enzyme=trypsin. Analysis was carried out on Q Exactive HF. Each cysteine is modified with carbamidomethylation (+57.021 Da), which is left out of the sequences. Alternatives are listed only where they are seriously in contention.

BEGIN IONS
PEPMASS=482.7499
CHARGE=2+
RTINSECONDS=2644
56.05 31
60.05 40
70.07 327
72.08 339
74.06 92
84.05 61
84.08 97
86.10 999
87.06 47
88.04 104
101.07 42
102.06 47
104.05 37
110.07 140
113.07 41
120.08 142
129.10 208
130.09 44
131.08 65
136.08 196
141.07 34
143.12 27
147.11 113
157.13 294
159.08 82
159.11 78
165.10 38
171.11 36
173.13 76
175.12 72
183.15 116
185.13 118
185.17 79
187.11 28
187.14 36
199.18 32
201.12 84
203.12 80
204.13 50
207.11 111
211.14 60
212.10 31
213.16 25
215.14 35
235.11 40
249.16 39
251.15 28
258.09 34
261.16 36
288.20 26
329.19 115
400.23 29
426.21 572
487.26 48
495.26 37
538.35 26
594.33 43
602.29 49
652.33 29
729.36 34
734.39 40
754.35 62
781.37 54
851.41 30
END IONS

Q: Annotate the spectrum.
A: 147.11 is y1 +K; 204.13 is y2 +G; 495.26 is y4 +QY; 594.33 is y5 +V; 754.35 is y6 +C; 851.41 is y7 +P; 426.21 is y7++; 211.14 is b2 +LP; 129.10 is y1-H2O; 130.09 is y1-NH3; 187.11 is y2-NH3; 183.15 is a2; 258.09 is internal PC; 70.07 is imm P; 72.08 is imm V; 84.05 is imm Q-NH3; 84.08 is imm K-NH3; 86.10 is imm L/I; 101.07 is imm Q; 136.08 is imm Y

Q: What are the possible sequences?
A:
#1 LPCVQYGK (very high, 99%)

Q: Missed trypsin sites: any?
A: No, none.